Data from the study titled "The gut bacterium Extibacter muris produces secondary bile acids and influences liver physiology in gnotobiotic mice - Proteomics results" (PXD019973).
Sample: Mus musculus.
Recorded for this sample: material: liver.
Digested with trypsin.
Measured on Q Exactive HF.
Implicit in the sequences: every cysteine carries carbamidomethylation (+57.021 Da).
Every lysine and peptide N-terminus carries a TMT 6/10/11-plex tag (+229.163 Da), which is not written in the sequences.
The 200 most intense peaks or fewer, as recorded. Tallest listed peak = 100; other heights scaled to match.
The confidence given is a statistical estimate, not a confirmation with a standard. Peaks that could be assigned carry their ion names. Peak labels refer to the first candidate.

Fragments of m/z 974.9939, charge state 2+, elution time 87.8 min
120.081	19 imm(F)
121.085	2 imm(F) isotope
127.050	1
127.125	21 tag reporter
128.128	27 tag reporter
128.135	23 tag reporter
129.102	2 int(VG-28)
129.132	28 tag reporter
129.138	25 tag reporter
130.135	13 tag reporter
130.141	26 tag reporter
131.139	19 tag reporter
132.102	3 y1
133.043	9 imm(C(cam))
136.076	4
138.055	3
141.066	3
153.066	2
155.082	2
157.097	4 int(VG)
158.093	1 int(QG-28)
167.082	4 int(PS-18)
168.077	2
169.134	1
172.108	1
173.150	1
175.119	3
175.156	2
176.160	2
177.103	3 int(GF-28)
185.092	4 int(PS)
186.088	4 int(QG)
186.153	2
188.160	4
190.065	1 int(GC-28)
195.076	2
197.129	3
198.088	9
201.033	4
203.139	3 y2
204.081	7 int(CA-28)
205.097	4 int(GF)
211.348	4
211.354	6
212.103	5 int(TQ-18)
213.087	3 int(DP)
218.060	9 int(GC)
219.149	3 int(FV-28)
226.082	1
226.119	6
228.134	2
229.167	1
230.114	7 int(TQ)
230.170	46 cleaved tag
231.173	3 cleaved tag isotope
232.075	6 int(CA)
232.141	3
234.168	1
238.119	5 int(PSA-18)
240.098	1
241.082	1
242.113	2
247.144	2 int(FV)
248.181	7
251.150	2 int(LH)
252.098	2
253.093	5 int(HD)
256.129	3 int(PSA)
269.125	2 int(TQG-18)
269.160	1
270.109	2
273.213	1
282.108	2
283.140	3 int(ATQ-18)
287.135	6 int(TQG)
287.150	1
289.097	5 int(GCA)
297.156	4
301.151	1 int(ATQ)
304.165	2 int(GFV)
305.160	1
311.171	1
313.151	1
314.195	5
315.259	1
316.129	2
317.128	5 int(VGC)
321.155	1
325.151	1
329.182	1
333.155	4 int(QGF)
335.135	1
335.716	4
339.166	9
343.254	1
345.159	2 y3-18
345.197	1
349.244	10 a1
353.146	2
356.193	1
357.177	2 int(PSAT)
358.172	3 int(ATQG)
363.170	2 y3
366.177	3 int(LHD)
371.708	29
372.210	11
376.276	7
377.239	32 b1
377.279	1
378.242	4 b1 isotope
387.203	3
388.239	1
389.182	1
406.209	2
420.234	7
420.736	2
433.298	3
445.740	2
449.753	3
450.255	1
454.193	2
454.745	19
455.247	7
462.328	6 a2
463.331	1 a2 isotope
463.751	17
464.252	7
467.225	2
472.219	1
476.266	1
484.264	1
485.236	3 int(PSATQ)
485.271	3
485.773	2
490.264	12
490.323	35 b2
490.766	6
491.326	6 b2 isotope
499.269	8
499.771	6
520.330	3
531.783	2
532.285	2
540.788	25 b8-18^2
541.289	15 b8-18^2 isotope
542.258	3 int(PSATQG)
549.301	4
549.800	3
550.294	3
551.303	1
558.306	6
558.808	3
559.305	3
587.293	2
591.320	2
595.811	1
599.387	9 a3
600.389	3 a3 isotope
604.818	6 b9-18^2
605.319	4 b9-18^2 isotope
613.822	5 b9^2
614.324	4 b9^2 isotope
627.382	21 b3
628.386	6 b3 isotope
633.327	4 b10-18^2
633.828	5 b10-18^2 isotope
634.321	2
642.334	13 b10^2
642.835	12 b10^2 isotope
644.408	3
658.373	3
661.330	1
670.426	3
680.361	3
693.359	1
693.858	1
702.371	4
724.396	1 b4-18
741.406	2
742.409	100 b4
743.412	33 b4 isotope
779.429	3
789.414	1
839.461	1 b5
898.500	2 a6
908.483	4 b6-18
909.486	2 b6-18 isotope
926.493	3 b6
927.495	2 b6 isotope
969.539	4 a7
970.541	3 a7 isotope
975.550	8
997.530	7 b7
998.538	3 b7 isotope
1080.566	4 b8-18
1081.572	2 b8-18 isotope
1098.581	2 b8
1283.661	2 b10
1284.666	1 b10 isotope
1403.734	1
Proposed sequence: FLHDPSATQGFVGCAL - 99%
Modifications: only the fixed ones
Calculated mass: 1947.9716 Da
Precursor mass error: +0.9 ppm
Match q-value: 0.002
Measured neutral mass: 1947.973 Da
Peptide ends: one end was not made by the enzyme